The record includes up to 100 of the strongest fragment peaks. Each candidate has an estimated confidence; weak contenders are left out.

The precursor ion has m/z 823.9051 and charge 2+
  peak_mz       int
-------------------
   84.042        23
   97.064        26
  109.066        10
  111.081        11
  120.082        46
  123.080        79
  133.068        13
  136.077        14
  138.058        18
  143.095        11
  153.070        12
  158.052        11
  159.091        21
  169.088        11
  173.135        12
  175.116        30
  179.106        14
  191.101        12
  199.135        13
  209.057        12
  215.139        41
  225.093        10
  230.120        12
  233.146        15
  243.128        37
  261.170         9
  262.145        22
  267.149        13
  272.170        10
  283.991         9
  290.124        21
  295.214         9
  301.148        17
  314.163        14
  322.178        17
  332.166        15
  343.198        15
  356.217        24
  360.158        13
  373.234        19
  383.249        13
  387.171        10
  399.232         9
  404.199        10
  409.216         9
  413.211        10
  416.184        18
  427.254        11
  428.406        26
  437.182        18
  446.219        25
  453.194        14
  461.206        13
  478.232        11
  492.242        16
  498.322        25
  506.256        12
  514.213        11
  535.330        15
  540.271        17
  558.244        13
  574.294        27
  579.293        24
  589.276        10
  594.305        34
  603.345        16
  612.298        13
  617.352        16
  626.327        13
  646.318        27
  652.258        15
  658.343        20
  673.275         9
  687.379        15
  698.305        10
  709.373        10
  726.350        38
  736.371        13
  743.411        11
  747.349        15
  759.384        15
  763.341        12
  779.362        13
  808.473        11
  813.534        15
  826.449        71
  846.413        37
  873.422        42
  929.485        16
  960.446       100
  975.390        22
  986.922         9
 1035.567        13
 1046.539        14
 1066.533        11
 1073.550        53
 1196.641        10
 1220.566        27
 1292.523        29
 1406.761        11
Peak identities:
- 120.082: imm. F
- 175.116: y1
- 215.139: a2
- 356.217: b3
- 427.254: b4
- 461.206: int. ELAM[Oxidation]
- 574.294: b5
- 579.293: y4
- 646.318: y10^2+
- 687.379: b6
- 726.350: y5
- 873.422: y6
- 960.446: y7
- 1073.550: y8
- 1220.566: y9
Proposed peptide: LELAM[Oxidation]LSFFEQFR
Confidence: 0.99
Chemical formula: C77H115N17O21S
Calculated monoisotopic mass: 1645.8174 Da
Precursor mass error: -13.2 ppm
Share of listed intensity explained: 27%
Bond coverage: 8 of 12
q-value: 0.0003
Neutral mass: 1645.796 Da
Stretches of unproven order: L1-L3, E10-F12

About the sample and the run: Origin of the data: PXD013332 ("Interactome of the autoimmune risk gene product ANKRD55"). The sample analysed here came from Homo sapiens. The sample: strain: HEK293; material: cells; genotype: overexpression of FLAG-ANKRD55 isoform 001; extract: total protein extract, FLAG immunoprecipitate; method: nanoLC-MS/MS, LTQ Orbitrap XL, DDA CID. Cleavage enzyme: trypsin. The experiment used CID for fragmentation.